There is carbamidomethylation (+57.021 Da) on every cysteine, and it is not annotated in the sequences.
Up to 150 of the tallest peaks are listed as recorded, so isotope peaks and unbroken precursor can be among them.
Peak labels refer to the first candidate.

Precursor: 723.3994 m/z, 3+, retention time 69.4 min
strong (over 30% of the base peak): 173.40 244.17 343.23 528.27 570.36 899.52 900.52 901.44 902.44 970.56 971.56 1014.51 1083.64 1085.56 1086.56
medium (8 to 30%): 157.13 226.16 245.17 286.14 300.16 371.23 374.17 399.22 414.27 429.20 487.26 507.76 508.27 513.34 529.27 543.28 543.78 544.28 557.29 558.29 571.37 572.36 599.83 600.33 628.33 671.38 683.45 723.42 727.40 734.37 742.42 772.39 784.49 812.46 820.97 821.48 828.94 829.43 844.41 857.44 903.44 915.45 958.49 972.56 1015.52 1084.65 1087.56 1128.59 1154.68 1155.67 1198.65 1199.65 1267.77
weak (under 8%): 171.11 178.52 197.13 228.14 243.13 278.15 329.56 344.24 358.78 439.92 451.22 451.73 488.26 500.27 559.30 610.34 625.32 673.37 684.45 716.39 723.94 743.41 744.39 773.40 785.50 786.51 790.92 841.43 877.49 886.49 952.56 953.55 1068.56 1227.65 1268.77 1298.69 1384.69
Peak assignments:
y2 +PK	244.17
y3 +V	343.23
y4 +A	414.27
y5 +V	513.34
y6 +G	570.36
y7 +I	683.45
y8 +T	784.49
y9 +D	899.52
y10 +A	970.56
y11 +I	1083.64
y12 +A	1154.68
y13 +I	1267.77
y16++ +PFE	820.97
b2 +VA	171.11
b3 +D	286.14
b4 +L	399.22
b5 +E	528.27
b6 +P	625.32
b7 +F	772.39
b8 +E	901.44
b9 +I	1014.51
b10 +A	1085.56
y2-H2O	226.16
y16-NH3++	812.46
a4	371.23
a5	500.27
int. GVA	228.14
int. LE	243.13
int. ADL	300.16
int. EPF	374.17
int. ADLE	429.20
int. LEPF	487.26
int. PFEIA	558.29
int. PFEIAI	671.38
y2 isotope	245.17
y3 isotope	344.24
int. LEPF isotope	488.26
b5 isotope	529.27
int. PFEIA isotope	559.30
y6 isotope	571.37
y7 isotope	684.45
y8 isotope	785.50
y9 isotope	900.52
b8 isotope	902.44
b8 2nd isotope	903.44
y10 isotope	971.56
y10 2nd isotope	972.56
b9 isotope	1015.52
y11 isotope	1084.65
b10 isotope	1086.56
y13 isotope	1268.77
Match: VADLEPFEIAIADTIGVAVPK [0.99]
Monoisotopic mass: 2167.1776 Da | Error: -0.6 ppm | Matched intensity: 70% | Bonds covered: 18 of 20 | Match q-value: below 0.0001 | Organism: Ferrimicrobium acidiphilum | Precursor neutral mass: 2167.176 Da | Stretches of unproven order: V1-A2, P20-K21

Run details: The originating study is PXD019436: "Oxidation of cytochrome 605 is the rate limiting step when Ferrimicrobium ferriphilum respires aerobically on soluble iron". The sample analysed here came from Ferrimicrobium acidiphilum DSM 19497. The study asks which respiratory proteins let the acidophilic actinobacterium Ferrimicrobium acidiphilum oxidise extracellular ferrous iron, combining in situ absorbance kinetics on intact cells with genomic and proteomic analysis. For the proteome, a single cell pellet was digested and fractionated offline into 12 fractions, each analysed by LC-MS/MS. Sample details: run type: fraction series; strain: DSM 19497; material: cells; fraction: basic reverse phase fraction 01. Peptides were produced with trypsin as the protease. How were the spectra acquired? On Orbitrap Fusion, using HCD.